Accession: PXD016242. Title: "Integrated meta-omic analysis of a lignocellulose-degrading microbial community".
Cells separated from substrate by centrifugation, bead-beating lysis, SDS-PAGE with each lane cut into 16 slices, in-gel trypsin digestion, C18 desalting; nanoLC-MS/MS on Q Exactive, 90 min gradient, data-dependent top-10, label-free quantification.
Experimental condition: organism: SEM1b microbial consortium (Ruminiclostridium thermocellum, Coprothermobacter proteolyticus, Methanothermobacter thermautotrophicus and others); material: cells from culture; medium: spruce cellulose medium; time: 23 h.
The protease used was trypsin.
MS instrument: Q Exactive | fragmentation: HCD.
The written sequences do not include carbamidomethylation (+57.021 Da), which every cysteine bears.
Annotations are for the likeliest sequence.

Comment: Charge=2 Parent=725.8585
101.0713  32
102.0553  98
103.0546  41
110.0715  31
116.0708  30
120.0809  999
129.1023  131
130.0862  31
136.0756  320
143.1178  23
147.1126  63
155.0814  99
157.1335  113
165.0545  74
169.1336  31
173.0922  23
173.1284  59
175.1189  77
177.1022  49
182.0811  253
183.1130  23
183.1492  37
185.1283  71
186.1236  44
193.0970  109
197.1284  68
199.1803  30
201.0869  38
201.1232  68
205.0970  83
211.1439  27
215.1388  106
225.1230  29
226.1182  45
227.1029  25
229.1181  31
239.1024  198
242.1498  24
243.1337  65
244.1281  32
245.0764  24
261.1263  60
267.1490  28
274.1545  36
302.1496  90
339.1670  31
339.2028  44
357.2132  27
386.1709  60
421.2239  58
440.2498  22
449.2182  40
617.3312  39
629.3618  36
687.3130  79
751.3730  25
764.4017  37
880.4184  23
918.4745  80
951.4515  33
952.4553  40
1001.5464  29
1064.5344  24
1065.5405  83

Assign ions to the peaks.
y1 +Y at 182.0811, y2 +G at 239.1024, y3 +F at 386.1709, y6 +PGF at 687.3130, b2 +DK at 244.1281, b3 +I at 357.2132, b5 +M[Oxidation]I at 617.3312, b6 +F at 764.4017, b8 +PG at 918.4745, b9 +F at 1065.5405, b2-H2O at 226.1182, b2-NH3 at 227.1029, b3-H2O at 339.2028, b4-CH4SO at 440.2498, b9-CH4SO at 1001.5464, PG internal at 155.0814, GF-CO internal at 177.1022, GF internal at 205.0970, IM[Oxidation] internal at 261.1263, FPG internal at 302.1496, FPGF internal at 449.2182, immonium F at 120.0809, immonium Y at 136.0756

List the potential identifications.
DKIM[Oxidation]IFPGFFGY
Probability correct: 0.99